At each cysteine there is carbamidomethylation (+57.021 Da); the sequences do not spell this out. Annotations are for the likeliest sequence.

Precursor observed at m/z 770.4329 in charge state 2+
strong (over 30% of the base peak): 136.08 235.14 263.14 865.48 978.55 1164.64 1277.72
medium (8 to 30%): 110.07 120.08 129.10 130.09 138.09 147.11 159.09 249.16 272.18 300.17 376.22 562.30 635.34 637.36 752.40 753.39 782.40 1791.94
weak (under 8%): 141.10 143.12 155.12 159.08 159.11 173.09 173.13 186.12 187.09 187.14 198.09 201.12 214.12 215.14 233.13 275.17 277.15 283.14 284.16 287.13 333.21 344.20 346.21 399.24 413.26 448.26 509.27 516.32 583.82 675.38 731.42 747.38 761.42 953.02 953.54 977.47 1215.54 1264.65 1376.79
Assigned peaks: 147.11: y1 +K | 275.17: y3 +GA | 346.21: y4 +A | 509.27: y5 +Y | 637.36: y6 +K | 752.40: y7 +D | 865.48: y8 +I | 978.55: y9 +L | 1164.64: y10 +W | 1277.72: y11 +L | 1376.79: y12 +V | 263.14: b2 +YV | 376.22: b3 +L | 562.30: b4 +W | 675.38: b5 +L | 129.10: y1-H2O | 130.09: y1-NH3 | 201.12: y2-NH3 | 235.14: a2 | 761.42: precursor-H2O 2+ | 272.18: internal-LW-CO | 300.17: internal-LW | 399.24: internal-VLW | 413.26: internal-LWL | 136.08: immonium Y | 159.09: immonium W
Candidate: YVLWLIDKYAGAK
ID confidence: 65%
Competing matches: YVLWIIDKYAGAK [30%]

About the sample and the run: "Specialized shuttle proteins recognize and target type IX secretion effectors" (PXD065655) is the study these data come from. The analysed material came from Flavobacterium johnsoniae. The sample: strain: CJ1827 (streptomycin-resistant derivative of ATCC 17061); material: cell lysate; medium: Casitone Yeast Extract (CYE); extract: anti-GFP co-immunoprecipitation after DSSO cross-linking. Digestion of the proteins employed trypsin. The mass spectrometer used for acquisition was Q Exactive Plus. The software merged each recognised isotope cluster into one peak at charge 1.